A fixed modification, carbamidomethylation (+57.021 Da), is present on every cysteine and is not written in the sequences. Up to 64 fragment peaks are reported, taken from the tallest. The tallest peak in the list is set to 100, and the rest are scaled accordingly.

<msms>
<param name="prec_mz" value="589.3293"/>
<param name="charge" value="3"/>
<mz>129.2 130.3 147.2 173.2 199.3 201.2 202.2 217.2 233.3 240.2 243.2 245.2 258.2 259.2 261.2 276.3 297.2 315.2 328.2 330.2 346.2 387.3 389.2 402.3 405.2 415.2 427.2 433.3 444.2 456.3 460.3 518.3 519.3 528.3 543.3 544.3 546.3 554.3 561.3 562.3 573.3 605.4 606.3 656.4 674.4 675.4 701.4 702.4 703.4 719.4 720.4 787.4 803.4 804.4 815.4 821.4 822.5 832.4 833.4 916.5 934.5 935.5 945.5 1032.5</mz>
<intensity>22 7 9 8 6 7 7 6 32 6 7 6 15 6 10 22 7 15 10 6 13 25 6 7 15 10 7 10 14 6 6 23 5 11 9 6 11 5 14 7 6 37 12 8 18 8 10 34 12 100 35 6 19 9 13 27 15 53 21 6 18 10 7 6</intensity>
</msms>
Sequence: FIKPFTSLINSLEEK, high, 99%
Modifications: none; Precursor error: -0.1 ppm; Explained intensity: 67%; Bonds covered: 11 of 14; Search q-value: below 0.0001; Protein's organism: Trichodesmium erythraeum; Residues whose order the peaks leave open: F1-I2, P4-T6
Peak identities: 719.4 [y6], 832.4 [y7], 605.4 [y5], 720.4 [y6 13C], 702.4 [y6-NH3], 233.3 [a2], 821.4 [b7], 387.3 [y3-H2O], 518.3 [y4], 276.3 [y2], 129.2 [y1-H2O], 833.4 [y7 13C], 934.5 [b8], 258.2 [y2-H2O], 822.5 [b7 13C], 405.2 [y3], 815.4 [y7-NH3], 606.3 [y5 13C], 703.4 [y6-NH3 13C], 935.5 [b8 13C], 261.2 [b2], 701.4 [y6-H2O], 147.2 [y1], 945.5 [y8], 402.3 [b7-H2O 2+], 243.2 [b2-H2O], 389.2 [b3], 1032.5 [y9], 916.5 [b8-H2O], 519.3 [y4 13C]

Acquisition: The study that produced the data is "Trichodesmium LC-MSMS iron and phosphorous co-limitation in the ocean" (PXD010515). The sample was sourced from Trichodesmium erythraeum IMS101. Recorded for this sample: strain: IMS101. The protein sample was treated with trypsin for digestion. For these measurements the instrument was Orbitrap Fusion. Fragment m/z values are accurate only to about 0.5.